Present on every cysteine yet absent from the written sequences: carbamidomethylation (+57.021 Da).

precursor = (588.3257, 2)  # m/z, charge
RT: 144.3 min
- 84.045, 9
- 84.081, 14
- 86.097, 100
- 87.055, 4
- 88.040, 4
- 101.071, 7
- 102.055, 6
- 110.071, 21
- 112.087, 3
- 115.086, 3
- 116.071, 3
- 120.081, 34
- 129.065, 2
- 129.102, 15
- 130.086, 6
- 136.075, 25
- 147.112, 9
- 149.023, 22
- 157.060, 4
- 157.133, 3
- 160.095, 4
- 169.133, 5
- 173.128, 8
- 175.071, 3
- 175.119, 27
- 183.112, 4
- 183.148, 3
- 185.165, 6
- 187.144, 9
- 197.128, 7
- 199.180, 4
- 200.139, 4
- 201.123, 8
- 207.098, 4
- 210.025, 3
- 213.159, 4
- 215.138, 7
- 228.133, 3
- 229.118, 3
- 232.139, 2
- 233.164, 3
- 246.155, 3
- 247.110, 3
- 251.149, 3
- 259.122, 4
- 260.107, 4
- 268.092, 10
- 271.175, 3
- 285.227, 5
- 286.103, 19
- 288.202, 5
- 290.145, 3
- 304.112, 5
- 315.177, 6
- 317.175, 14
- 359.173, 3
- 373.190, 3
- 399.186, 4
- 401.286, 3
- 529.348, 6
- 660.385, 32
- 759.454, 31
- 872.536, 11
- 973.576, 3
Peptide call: DSTLVMQLLR [99%]
Formula: C50H90N14O16S | Explained intensity: 53% | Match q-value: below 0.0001 | Source protein: 14-3-3 protein, putative (G4LWW0) | Organism: Schistosoma mansoni | Measured neutral mass: 1174.637 Da | Stretches of unproven order: D1-S2
Identified fragments: 84.05 -> Q-NH3 immonium; 86.10 -> L/I immonium; 88.04 -> a1; 101.07 -> Q immonium; 112.09 -> R-NH3 immonium; 175.07 -> a2; 175.12 -> y1; 185.17 -> internal-LV-CO; 187.14 -> internal-TL-CO; 197.13 -> internal-TL-H2O; 213.16 -> internal-LV; 215.14 -> internal-TL; 260.11 -> internal-MQ; 271.18 -> y2-NH3; 286.10 -> b3-H2O; 288.20 -> y2; 304.11 -> b3; 359.17 -> internal-VMQ; 373.19 -> internal-MQL; 399.19 -> b4-H2O; 401.29 -> y3; 529.35 -> y4; 660.39 -> y5; 759.45 -> y6; 872.54 -> y7; 973.58 -> y8

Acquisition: Source species: Schistosoma mansoni. Sample conditions: material: male head; time: adult, 45 days after mouse infection; sex: male. Digestion was done with trypsin.